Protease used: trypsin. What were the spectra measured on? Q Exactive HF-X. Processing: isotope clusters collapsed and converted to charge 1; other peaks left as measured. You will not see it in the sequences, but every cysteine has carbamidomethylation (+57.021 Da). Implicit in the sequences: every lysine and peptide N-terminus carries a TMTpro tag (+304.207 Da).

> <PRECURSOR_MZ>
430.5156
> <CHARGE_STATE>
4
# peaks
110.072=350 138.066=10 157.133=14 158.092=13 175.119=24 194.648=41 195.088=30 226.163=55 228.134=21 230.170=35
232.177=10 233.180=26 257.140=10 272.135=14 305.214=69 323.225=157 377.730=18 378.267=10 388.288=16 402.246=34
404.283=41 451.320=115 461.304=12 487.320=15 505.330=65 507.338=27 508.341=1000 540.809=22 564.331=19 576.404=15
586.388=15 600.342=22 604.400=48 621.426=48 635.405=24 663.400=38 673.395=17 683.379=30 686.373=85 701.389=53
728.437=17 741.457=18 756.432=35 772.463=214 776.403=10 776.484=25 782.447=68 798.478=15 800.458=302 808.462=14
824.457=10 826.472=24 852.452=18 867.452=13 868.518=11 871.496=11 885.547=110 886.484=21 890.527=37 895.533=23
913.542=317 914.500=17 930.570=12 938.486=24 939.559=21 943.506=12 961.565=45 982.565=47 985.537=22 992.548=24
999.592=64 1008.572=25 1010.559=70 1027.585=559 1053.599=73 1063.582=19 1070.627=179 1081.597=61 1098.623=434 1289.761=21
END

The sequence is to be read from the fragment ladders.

Converting the precursor at m/z 430.5156 (4+) to neutral mass gives 1718.033 Da.

y-ion ladder, read starting at the C-terminus, from H2O plus a proton (19.018):
y1 451.320: +432.302 = K(+304.21)
y2 508.341: +57.021 = G
y3 621.426: +113.085 = L/I
Interval from the last y ion to the full peptide (MH+): 1097.61 = a gap, not read here

b series | from N-terminus | start H+ (1.007):
b 600.342: +599.335 = a gap, not read here
b 701.389: +101.047 = T
b 800.458: +99.069 = V
b 913.542: +113.084 = L/I
b 1027.585: +114.043 = N
b 1098.623: +71.038 = A
Remaining mass between the last b ion and MH+ - H2O: 602.41 = a gap, not read here

Reading, N- to C-terminus: {599.335}TVLNALGK (unresolved stretches are given as masses). L stands for leucine or isoleucine, which have the same mass.

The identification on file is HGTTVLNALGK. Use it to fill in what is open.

[TMTpro]-HGT weighs 599.335, for the gap of 599.335.
The peptide's calculated mass is 1718.034 Da.

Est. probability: 99%
Fragment ions: Imm-H = 110.072, y1++ = 226.163, int LN = 228.134, tag ion = 305.214, y1 = 451.320, y2 = 508.341, b8-H2O++ = 540.809, b3 = 600.342, y3-NH3 = 604.400, y3 = 621.426, a4 = 673.395, b4-H2O = 683.379, b4 = 701.389, a5 = 772.463, b5-H2O = 782.447, b5 = 800.458, a6 = 885.547, b6-H2O = 895.533, b6 = 913.542, a7 = 999.592, b7-NH3 = 1010.559, b7 = 1027.585, a8 = 1070.627, b8-NH3 = 1081.597, b8 = 1098.623